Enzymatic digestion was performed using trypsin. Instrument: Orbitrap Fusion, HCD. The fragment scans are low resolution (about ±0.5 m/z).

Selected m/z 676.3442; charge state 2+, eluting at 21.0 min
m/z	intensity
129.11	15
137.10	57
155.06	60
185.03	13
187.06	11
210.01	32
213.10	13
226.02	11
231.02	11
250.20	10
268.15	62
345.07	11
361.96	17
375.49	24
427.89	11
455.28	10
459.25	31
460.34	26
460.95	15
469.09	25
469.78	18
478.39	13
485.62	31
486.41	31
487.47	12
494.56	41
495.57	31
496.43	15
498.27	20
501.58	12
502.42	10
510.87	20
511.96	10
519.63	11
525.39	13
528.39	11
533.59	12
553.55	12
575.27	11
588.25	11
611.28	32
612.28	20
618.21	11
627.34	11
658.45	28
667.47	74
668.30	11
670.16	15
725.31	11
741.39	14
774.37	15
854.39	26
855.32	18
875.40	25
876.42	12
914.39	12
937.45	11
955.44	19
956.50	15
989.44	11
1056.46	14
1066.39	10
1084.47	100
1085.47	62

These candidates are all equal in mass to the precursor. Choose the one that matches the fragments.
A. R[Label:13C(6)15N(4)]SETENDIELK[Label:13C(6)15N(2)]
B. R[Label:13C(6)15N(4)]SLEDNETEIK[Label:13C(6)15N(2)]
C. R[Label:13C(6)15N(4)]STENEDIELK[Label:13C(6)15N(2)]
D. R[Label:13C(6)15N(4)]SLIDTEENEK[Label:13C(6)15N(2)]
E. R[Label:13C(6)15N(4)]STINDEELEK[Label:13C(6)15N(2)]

The peptide is R[Label:13C(6)15N(4)]SLEDNETEIK[Label:13C(6)15N(2)] (B). Matched b and y ions by option: 6 for A, 13 for B, 5 for C, 1 for D and 3 for E.

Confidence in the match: 99%
Marked peaks: 1084.47 = b9, 667.47 = parent-H2O²⁺, 1085.47 = b9+i, 268.15 = y2, 155.06 = y1, 137.10 = y1-H2O, 611.28 = b5, 854.39 = b7, 498.27 = y4, 955.44 = b8, 855.32 = b7+i, 1056.46 = a9, 741.39 = y6, 478.39 = b8²⁺ or b4-H2O, 937.45 = b8-H2O, 725.31 = b6, 627.34 = y5, 1066.39 = b9-H2O, 250.20 = y2-H2O